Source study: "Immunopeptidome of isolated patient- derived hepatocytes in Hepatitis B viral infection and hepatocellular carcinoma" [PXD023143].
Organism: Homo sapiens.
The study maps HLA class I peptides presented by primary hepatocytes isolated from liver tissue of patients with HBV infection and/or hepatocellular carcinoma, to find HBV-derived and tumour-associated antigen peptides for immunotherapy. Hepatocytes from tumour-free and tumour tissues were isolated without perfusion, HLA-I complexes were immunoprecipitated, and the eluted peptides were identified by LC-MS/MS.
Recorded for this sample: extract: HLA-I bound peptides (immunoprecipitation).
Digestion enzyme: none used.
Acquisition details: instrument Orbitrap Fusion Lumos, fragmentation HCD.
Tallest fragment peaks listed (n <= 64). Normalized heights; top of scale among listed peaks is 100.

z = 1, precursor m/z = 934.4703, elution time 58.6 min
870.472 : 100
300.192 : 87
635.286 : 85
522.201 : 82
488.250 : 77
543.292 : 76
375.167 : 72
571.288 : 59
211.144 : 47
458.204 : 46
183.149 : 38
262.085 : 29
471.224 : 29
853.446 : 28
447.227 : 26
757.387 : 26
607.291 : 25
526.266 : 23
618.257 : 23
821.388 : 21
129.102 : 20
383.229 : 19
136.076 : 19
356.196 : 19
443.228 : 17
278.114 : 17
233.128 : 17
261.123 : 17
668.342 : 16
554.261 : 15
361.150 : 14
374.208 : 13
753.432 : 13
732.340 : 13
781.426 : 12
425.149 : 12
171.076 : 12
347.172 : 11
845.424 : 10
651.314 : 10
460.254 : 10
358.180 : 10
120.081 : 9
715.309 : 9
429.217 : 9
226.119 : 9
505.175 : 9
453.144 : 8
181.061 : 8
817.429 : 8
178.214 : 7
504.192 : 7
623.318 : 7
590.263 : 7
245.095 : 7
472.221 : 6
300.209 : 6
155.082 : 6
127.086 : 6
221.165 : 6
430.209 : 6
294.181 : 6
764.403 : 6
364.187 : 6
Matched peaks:
y3 +PLA: 300.192
y4 +M(ox): 447.227
y7 +PYN: 821.388
b2 +LP: 211.144
b3 +Y: 374.208
b4 +N: 488.250
b5 +M(ox): 635.286
b6 +P: 732.340
b7 +L: 845.424
y4-CH4SO: 383.229
y4-H2O: 429.217
y7-CH4SO: 757.387
b4-NH3: 471.224
b5-CH4SO: 571.288
b5-NH3: 618.257
b6-CH4SO: 668.342
b6-NH3: 715.309
b7-CH4SO: 781.426
a2: 183.149
a4: 460.254
a5: 607.291
a7: 817.429
prec-CH4SO: 870.472
internal-M(ox)PL: 358.180
internal-PYN: 375.167
internal-YNM(ox): 425.149
internal-NM(ox)PL: 472.221
internal-PYNM(ox): 522.201
imm. Y: 136.076
Ranking:
1) LPYNM(ox)PLA (prob. 99%)
Theoretical neutral mass: 933.4630 Da | Error: +0.0 ppm | Share of listed intensity explained: 65% | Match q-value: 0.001 | Protein match: Transmembrane channel-like protein 6 (TMC6, Q7Z403) | Protein positions: 335-342